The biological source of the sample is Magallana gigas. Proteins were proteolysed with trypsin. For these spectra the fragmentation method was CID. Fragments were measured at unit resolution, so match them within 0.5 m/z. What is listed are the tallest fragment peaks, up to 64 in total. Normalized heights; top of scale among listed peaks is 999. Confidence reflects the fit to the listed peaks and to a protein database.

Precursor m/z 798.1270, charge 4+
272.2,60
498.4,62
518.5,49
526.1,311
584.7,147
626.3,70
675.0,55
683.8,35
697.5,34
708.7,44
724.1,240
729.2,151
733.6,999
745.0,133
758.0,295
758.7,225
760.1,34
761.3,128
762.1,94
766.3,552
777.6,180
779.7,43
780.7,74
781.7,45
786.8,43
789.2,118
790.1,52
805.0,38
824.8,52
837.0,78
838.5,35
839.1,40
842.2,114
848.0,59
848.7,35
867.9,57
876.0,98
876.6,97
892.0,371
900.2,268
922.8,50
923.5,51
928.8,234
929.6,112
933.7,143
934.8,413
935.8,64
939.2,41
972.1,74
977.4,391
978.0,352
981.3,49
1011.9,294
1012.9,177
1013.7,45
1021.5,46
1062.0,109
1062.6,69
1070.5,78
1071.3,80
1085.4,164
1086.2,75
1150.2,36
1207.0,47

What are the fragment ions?
m/z 934.8: y23³⁺
m/z 977.4: y24³⁺
m/z 526.1: y8²⁺
m/z 758.0: y12²⁺
m/z 1011.9: y17²⁺
m/z 724.1: y18³⁺
m/z 1085.4: y18²⁺
m/z 584.7: y14³⁺ or b9²⁺
m/z 933.7: y15²⁺
m/z 789.2: b13²⁺
m/z 876.0: y14²⁺
m/z 1070.5: b18²⁺
m/z 272.2: y2
m/z 1021.5: b8
m/z 838.5: b14²⁺

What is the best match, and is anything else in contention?
* FIKEMENEFGVDHVYSVDTFNEMRPR [secure, 99%]

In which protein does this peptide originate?
Alpha-N-acetylglucosaminidase (CGI_10021969, K1QMS4), residues 330 to 355; the same sequence is also encoded elsewhere (other genes: 5).